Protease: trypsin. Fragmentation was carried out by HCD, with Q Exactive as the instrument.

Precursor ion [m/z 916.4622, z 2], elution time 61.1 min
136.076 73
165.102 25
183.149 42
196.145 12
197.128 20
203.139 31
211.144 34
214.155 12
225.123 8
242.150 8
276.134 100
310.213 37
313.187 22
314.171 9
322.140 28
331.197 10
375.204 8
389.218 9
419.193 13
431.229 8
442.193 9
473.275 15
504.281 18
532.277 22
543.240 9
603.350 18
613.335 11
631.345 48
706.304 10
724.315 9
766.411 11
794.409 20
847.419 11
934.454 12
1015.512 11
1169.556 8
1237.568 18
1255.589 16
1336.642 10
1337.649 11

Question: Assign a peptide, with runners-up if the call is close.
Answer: TGYPIVYTSADSVFQIA
Confidence: 99%

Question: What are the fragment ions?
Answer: 203.139 (y2) | 331.197 (y3) | 322.140 (b3) | 419.193 (b4) | 532.277 (b5) | 631.345 (b6) | 794.409 (b7) | 1255.589 (b12) | 313.187 (y3-H2O) | 314.171 (y3-NH3) | 613.335 (b6-H2O) | 1237.568 (b12-H2O) | 1336.642 (b13-H2O) | 504.281 (a5) | 603.350 (a6) | 766.411 (a7) | 310.213 (int(PIV)) | 375.204 (int(VFQ)) | 389.218 (int(FQI)) | 431.229 (int(GYPI)) | 473.275 (int(YPIV)) | 136.076 (immonium Y) | 1337.649 (b13-H2O 13C)

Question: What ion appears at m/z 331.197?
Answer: The identity of the m/z 331.197 peak is y3: the last 3 residues (QIA), charge 1+.